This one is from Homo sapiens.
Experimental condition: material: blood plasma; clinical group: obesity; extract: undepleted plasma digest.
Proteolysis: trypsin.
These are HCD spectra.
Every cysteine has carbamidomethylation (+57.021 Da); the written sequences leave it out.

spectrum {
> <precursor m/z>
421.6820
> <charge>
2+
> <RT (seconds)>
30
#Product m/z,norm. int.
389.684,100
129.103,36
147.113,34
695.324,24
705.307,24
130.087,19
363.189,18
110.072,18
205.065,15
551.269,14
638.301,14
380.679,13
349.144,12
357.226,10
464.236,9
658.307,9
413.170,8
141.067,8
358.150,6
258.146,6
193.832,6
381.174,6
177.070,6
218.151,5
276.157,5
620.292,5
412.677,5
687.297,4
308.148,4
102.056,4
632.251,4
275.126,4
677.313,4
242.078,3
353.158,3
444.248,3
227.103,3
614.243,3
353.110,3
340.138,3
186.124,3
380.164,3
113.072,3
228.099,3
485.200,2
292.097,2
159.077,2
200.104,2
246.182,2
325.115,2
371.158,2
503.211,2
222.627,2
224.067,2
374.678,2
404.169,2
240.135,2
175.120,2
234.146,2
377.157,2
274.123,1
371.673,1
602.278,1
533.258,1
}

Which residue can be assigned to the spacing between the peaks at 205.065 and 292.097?
The two peaks differ by 87.032; this matches serine (S), residue mass 87.032.

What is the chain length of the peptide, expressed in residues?
A total of 8 residues.

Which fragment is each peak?
imm(E) at 102.056 | y1-H2O at 129.103 | y1-NH3 at 130.087 | b2-CH4SO at 141.067 | y1 at 147.113 | a2 at 177.070 | b2 at 205.065 | b3-CH4SO at 228.099 | y2-H2O at 258.146 | y2 at 276.157 | b3 at 292.097 | y3 at 363.189 | precursor-CH4SO++ at 389.684 | precursor-H2O++ at 412.677 | precursor-NH3++ at 413.170 | y4 at 464.236 | b6-CH4SO at 503.211 | y5-H2O at 533.258 | y5 at 551.269 | y6-H2O at 620.292 | b7-CH4SO at 632.251 | y6 at 638.301 | y7-H2O at 677.313 | y7 at 695.324

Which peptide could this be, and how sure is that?
M[Oxidation]GSSTSEK (0.99)

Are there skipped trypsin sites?
Missed sites: 0.

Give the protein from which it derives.
Complement component C6 (C6, P13671), residues 900 to 907.

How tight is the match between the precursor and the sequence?
m/z (calc) = 421.6817; error = +0.8 ppm.